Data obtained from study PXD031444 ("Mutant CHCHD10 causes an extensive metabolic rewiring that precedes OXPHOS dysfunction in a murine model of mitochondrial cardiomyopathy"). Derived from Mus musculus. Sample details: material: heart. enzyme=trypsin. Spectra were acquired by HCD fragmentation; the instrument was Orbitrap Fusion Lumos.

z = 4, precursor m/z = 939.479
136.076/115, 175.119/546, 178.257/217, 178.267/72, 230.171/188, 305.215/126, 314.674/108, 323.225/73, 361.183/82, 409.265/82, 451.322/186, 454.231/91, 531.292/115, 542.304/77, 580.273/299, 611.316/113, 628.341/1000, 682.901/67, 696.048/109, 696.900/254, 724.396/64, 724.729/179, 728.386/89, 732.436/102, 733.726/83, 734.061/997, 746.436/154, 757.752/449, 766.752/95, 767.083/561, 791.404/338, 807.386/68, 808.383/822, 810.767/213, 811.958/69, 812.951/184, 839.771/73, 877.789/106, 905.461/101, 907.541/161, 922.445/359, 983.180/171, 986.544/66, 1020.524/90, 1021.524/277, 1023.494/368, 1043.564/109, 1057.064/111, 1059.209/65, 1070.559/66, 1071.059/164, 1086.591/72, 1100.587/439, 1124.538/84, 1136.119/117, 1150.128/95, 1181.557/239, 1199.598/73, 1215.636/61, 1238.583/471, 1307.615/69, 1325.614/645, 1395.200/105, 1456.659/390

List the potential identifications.
(tmtpro)-C(cam)DIDIRK(tmtpro)DLYANNVMSGGTTMYPGIADR, 0.99

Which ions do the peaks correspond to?
136.076 [imm. Y] | 175.119 [y1] | 305.215 [intact tag] | 314.674 [y6++] | 361.183 [y3] | 454.231 [PGIAD internal] | 531.292 [y5] | 542.304 [b8+++] | 580.273 [b2] | 611.316 [y6-NH3] | 628.341 [y6] | 696.048 [b12+++] | 734.061 [b13+++] | 746.436 [b7-H2O++] | 767.083 [b14+++] | 791.404 [y7] | 808.383 [b4] | 810.767 [b15+++] | 812.951 [b8++] | 839.771 [b16+++] | 877.789 [b18+++] | 922.445 [y8] | 983.180 [y24+++] | 986.544 [b11++] | 1021.524 [y25+++] | 1023.494 [y9] | 1043.564 [b12++] | 1059.209 [y26+++] | 1100.587 [b13++] | 1124.538 [y10] | 1150.128 [b14++] | 1181.557 [y11] | 1215.636 [b15++] | 1238.583 [y12] | 1307.615 [y13-H2O] | 1325.614 [y13] | 1456.659 [y14]